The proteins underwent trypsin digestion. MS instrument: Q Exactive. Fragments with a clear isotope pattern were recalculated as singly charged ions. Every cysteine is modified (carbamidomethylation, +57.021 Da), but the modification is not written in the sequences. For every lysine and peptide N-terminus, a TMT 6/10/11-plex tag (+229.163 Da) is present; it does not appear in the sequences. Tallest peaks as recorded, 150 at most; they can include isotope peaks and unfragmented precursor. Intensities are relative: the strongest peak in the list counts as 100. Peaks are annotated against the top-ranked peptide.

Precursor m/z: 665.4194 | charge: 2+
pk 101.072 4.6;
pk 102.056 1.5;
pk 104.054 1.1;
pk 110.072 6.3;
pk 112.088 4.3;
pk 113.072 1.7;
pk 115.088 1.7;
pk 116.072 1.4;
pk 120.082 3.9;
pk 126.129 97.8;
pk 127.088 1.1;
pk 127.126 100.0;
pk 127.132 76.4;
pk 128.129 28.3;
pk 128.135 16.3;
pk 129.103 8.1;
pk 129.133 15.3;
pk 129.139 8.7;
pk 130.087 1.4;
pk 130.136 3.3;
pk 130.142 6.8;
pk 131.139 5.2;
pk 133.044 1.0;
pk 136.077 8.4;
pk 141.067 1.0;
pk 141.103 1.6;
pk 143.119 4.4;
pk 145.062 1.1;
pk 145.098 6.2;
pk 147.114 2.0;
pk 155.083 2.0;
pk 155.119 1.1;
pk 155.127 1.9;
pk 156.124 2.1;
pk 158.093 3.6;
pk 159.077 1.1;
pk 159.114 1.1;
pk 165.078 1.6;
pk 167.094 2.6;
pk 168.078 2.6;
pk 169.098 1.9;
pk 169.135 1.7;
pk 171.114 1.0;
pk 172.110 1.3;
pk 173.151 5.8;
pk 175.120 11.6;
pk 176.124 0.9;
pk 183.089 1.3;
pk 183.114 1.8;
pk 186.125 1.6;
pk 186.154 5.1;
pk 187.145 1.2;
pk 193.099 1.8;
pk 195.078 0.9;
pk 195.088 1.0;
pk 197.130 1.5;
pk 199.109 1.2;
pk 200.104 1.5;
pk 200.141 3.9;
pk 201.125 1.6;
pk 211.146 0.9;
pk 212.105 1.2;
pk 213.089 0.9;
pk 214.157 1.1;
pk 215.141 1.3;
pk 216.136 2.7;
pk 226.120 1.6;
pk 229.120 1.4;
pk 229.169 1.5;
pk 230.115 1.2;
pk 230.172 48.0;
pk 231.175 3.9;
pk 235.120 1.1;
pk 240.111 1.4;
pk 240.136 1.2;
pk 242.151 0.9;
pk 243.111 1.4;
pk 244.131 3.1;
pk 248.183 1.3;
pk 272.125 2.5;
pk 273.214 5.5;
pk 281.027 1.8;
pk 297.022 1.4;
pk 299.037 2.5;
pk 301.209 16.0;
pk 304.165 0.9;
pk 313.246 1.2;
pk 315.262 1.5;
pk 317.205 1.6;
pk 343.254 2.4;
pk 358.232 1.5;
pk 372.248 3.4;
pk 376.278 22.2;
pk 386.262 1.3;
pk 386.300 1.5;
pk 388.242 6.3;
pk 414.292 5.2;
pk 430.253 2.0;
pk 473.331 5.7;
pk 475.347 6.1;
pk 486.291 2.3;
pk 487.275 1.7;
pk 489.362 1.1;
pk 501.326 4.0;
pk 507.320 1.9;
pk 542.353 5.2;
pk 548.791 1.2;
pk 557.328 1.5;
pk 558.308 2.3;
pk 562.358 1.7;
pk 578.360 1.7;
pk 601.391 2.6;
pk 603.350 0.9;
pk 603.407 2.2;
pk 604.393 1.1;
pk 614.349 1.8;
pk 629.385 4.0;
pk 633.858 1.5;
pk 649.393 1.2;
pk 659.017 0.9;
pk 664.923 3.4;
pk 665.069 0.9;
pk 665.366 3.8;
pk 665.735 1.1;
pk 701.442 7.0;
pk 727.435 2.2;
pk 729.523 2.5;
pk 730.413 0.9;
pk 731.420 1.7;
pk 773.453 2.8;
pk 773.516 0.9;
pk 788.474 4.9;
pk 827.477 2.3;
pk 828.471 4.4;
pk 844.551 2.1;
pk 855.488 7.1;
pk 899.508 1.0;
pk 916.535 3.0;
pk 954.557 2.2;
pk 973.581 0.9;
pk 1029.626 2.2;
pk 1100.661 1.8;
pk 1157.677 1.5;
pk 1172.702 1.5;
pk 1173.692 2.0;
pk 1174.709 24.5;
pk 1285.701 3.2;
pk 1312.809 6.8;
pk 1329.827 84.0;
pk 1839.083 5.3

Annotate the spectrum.
  101.072 imm(Q)
  126.129 tag reporter
  127.126 tag reporter
  127.132 tag reporter
  128.129 tag reporter
  128.135 tag reporter
  129.133 tag reporter
  129.139 tag reporter
  130.136 tag reporter
  130.142 tag reporter
  131.139 tag reporter
  230.172 intact tag
  231.175 intact tag M+1
  273.214 a1
  301.209 b1
  372.248 b2
  376.278 y1
  475.347 y2
  486.291 b3
  557.328 b4
  603.407 y3
  614.349 b5
  727.435 b6
  773.516 y5
  844.551 y6
  855.488 b7
  954.557 b8
  1029.626 y8
  1329.827 prec

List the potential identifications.
1. AANAGLQVK, 0.99

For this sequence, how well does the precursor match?
Theoretical m/z = 665.4164, thus error = +4.6 ppm.

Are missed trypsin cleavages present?
Missed cleavages: none.